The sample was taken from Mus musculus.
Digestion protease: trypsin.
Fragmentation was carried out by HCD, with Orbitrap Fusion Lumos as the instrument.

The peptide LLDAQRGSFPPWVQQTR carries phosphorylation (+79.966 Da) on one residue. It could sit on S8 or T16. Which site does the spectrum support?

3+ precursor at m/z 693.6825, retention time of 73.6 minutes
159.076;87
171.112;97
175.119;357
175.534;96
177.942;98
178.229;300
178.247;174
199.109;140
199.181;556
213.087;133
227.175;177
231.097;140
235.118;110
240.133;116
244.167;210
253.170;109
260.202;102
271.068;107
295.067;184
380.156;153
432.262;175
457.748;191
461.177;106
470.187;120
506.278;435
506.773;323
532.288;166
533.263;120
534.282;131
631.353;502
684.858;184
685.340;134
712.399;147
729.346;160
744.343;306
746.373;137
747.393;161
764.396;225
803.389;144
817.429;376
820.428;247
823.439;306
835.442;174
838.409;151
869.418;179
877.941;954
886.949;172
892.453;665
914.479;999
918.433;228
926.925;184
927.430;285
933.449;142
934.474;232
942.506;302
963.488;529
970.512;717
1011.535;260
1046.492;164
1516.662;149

The ions y8^2 at 506.278, y5 at 631.353 and y7 at 914.479 fit S8 and not T16. The answer is S8, corresponding to LLDAQRGS[Phospho]FPPWVQQTR.

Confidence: secure
Identified fragments: 175.12 (y1), 532.29 (y4), 631.35 (y5), 817.43 (y6), 914.48 (y7), 457.75 (y7^2), 1011.54 (y8), 506.28 (y8^2), 869.42 (y14^2), 926.93 (y15^2), 227.18 (b2), 838.41 (b14^2), 820.43 (y14-H3PO4^2), 877.94 (y15-H3PO4^2), 918.43 (y15-NH3^2), 934.47 (y16-H3PO4^2), 823.44 (b8-H3PO4), 970.51 (b9-H3PO4), 534.28 (b10-H3PO4^2), 199.18 (a2), 927.43 (y15^2 13C)